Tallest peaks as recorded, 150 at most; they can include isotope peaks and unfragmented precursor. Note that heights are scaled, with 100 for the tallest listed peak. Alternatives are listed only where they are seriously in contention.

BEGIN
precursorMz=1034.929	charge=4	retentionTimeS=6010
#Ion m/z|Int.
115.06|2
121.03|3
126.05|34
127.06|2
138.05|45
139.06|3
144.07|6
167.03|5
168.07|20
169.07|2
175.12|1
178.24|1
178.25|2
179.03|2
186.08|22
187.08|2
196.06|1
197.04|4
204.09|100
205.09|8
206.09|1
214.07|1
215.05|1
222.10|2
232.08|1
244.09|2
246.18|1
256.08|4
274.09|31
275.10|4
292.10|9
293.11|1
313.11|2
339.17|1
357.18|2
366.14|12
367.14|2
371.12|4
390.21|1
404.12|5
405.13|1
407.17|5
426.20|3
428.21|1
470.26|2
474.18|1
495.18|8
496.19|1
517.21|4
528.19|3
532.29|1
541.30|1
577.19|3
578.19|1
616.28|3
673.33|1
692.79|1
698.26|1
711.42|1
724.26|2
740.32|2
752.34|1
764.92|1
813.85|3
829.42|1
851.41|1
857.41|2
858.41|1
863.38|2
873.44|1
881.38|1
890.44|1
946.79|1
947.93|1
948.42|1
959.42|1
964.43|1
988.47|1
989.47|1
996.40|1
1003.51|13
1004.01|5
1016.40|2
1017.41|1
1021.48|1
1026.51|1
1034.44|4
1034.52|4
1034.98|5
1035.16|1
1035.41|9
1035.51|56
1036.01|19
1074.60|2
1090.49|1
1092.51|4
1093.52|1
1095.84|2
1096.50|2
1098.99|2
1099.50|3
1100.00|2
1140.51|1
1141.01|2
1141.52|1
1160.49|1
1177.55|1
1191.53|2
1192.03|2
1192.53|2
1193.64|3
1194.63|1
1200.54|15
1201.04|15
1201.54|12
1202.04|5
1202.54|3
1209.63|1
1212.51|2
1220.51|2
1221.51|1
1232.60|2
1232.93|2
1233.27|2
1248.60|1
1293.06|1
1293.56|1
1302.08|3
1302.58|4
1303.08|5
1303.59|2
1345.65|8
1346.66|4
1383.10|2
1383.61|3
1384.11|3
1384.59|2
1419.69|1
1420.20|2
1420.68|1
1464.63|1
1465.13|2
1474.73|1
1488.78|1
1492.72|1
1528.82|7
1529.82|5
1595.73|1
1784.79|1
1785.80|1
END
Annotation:
m/z 138.05: HexNAc fragment oxonium
m/z 139.06: HexNAc fragment oxonium 13C
m/z 144.07: HexNAc fragment oxonium
m/z 168.07: HexNAc-2H2O oxonium
m/z 169.07: HexNAc-2H2O oxonium 13C
m/z 186.08: HexNAc-H2O oxonium
m/z 187.08: HexNAc-H2O oxonium 13C
m/z 204.09: HexNAc oxonium
m/z 205.09: HexNAc oxonium 13C
m/z 206.09: HexNAc oxonium 13C2
m/z 244.09: b(2)
m/z 366.14: HexHexNAc oxonium
m/z 367.14: HexHexNAc oxonium 13C
m/z 404.12: b(3)
m/z 405.13: b(3) 13C
m/z 517.21: b(4)
m/z 528.19: Hex2HexNAc oxonium
m/z 532.29: y(4)
m/z 616.28: b(5)
m/z 959.42: b(8)
m/z 1098.99: Y0²⁺
m/z 1099.50: Y0²⁺ 13C
m/z 1100.00: Y0²⁺ 13C2
m/z 1200.54: Y1²⁺
m/z 1201.04: Y1²⁺ 13C
m/z 1201.54: Y1²⁺ 13C2
m/z 1202.04: Y1²⁺ 13C3
m/z 1302.08: Y2²⁺
m/z 1302.58: Y2²⁺ 13C
m/z 1303.08: Y2²⁺ 13C2
m/z 1303.59: Y2²⁺ 13C3
m/z 1383.10: Y3²⁺
m/z 1383.61: Y3²⁺ 13C
m/z 1384.11: Y3²⁺ 13C2
Suggested sequence: DQC[Carbamidomethyl]IVDDITYNVNDTFHK with an N-glycan of about 1940 Da, composition not settled (0.90)

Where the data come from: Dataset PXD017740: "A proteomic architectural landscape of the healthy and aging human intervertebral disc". Taxon: Homo sapiens. Recorded for this sample: material: intervertebral disc; extract: 4M guanidine hydrochloride extract, tryptic peptides; fraction: high pH reversed-phase fraction 2. The protease used was trypsin. Instrument: Orbitrap Fusion Lumos (fragmentation by HCD).